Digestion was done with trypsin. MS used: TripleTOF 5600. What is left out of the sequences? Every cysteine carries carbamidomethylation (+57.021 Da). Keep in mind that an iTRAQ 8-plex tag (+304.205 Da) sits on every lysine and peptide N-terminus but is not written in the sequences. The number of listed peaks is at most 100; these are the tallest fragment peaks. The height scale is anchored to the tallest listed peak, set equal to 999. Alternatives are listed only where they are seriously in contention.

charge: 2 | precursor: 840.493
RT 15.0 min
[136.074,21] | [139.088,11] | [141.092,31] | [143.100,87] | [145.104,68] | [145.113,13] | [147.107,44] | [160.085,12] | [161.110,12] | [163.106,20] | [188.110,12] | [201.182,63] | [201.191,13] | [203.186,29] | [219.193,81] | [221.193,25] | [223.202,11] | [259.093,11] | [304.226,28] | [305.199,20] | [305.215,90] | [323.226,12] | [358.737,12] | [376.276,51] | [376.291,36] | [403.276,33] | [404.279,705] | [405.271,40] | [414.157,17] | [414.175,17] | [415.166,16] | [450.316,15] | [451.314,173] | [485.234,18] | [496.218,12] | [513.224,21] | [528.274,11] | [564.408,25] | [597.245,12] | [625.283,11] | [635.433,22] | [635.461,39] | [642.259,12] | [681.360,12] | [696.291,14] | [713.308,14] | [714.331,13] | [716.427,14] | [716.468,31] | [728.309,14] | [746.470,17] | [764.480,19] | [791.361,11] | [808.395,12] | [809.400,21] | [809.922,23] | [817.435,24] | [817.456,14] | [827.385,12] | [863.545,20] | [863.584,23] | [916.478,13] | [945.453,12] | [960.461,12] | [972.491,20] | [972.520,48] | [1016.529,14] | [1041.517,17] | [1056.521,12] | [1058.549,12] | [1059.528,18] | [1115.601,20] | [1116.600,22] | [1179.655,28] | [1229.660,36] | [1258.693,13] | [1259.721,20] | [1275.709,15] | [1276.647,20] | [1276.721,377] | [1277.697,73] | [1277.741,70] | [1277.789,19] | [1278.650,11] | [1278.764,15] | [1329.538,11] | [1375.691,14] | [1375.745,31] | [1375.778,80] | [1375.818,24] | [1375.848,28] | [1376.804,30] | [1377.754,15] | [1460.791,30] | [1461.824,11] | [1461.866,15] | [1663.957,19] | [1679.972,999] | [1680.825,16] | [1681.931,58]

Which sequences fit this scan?
VPSNDVEALK [99%]

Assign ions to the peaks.
y1 at 451.314, y2 at 564.408, y3 at 635.433, y4 at 764.480, y5 at 863.545, y8 at 1179.655, y9 at 1276.721, b1 at 404.279, b5 at 817.435, b8 at 1116.600, b9 at 1229.660, y4-H2O at 746.470, y9-H2O at 1258.693, a1 at 376.291, prec at 1679.972

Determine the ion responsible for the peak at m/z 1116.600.
m/z 1116.600 is assigned as b8, that is, the first 8 residues (VPSNDVEA), charge 1+.

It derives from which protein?
Guanosine nucleotide diphosphate dissociation inhibitor (Ahy_A03g010704, A0A445DN92), residues 131 to 140 (shared; other genes: 1).

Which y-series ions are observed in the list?
y1, y2, y3, y4, y5, y8 and y9.